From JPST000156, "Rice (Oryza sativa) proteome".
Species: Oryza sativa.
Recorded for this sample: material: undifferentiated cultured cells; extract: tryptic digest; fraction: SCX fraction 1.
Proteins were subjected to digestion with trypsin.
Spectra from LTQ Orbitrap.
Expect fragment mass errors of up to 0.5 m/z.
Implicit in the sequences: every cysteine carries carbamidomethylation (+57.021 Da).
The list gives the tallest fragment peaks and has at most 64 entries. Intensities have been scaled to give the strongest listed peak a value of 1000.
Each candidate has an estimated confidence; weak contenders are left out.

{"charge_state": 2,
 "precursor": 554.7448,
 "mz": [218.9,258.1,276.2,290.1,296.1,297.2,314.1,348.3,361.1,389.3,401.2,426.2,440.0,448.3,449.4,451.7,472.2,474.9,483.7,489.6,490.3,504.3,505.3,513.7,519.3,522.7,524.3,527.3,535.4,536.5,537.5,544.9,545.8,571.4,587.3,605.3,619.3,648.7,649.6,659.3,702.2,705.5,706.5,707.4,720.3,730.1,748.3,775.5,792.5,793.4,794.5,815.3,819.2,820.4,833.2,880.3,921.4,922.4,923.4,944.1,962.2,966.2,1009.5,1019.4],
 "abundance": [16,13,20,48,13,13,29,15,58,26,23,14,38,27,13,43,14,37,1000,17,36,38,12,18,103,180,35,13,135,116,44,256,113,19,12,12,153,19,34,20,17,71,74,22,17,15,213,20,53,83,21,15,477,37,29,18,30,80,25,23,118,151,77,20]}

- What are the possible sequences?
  {"AAM[Oxidation]AEDDLEK": 0.99}

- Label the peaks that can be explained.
  276.2	y2
290.1	b3
361.1	b4
389.3	y3
483.7	y8^2
490.3	b5
504.3	y4
505.3	y4+i
519.3	y9^2
619.3	y5
748.3	y6
819.2	y7
820.4	y7+i
833.2	b8
962.2	b9
966.2	y8
1019.4	y9-H2O

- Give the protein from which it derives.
  Os09g0491772 protein (Os09g0491772, A0A0P0XPB1), residues 621 to 630.

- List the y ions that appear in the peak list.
  y2, y3, y4, y5, y6, y7, y8 and y9.

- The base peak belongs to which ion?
  The ion observed at m/z 483.7 is y8^2. It represents the last 8 residues (MAEDDLEK), charge 2+.

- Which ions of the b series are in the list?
  b3, b4, b5, b8 and b9.